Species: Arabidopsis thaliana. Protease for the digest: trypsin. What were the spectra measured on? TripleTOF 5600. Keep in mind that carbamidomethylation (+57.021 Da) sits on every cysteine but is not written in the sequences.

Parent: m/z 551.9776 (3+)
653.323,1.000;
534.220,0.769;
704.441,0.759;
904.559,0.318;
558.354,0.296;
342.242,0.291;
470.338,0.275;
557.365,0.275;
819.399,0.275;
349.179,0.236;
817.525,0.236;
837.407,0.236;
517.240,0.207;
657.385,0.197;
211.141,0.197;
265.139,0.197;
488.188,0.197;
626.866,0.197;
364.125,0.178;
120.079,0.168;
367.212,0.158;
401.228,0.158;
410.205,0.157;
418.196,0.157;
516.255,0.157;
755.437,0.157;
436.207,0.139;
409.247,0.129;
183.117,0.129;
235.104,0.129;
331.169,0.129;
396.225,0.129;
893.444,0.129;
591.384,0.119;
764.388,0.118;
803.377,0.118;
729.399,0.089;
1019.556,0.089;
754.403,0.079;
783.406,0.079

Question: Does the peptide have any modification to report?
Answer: No, nothing to report.

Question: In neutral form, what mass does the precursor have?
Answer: 1652.911 Da, from (m/z − 1.00728) × 3.

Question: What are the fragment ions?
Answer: immonium F 120.079, b9-H2O++ 410.205, y4 470.338, y5 557.365, y12++ 626.866, b7 653.323, y6 704.441, b15++ 754.403, y14++ 755.437, y7 817.525, b9-H2O 819.399, b9 837.407, y8 904.559

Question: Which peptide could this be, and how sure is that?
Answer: GSEKPPGPSIFSPLIK (prob. 99%)

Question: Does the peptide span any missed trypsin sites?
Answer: Count: 0.

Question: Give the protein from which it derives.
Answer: Leucine-rich repeat receptor-like serine/threonine/tyrosine-protein kinase SOBIR1 (SOBIR1, Q9SKB2), residues 318 to 333; it is shared, with other genes numbering 2.